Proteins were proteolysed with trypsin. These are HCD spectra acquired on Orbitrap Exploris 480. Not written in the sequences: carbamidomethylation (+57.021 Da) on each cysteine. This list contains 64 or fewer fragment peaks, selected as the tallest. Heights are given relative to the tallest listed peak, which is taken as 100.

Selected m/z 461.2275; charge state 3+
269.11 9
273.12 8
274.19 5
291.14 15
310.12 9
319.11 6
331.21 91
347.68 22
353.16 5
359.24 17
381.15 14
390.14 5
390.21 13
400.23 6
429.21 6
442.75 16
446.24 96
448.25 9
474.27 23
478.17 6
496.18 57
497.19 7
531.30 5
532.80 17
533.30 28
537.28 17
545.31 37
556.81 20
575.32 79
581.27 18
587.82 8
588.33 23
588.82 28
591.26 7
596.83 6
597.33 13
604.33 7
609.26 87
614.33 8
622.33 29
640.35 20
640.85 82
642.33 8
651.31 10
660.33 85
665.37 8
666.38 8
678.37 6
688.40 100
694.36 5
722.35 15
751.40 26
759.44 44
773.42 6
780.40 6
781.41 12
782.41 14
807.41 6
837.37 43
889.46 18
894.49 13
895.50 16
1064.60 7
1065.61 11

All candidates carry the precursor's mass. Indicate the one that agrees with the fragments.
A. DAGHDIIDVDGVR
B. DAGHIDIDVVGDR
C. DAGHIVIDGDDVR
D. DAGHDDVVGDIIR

A (DAGHDIIDVDGVR). Count the b and y ions that match: 11 for A, 8 for B, 2 for C and 2 for D.

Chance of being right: 99%
Ions assigned:
446.24 y4
331.21 y3
609.26 b6
660.33 y6
496.18 b5
837.37 b8
545.31 y5
581.27 a6
722.35 b7
381.15 b4
310.12 int. GHD
642.33 y6-H2O
591.26 b6-H2O
478.17 b5-H2O
773.42 y7
429.21 y4-NH3
353.16 a4
694.36 a7
274.19 y2
Likely co-fragmented peptide: YAITDAIR, 2+, precursor 461.75. Ions: y3 359.24, y4 474.27, y5 575.32, y6 688.40, y7 759.44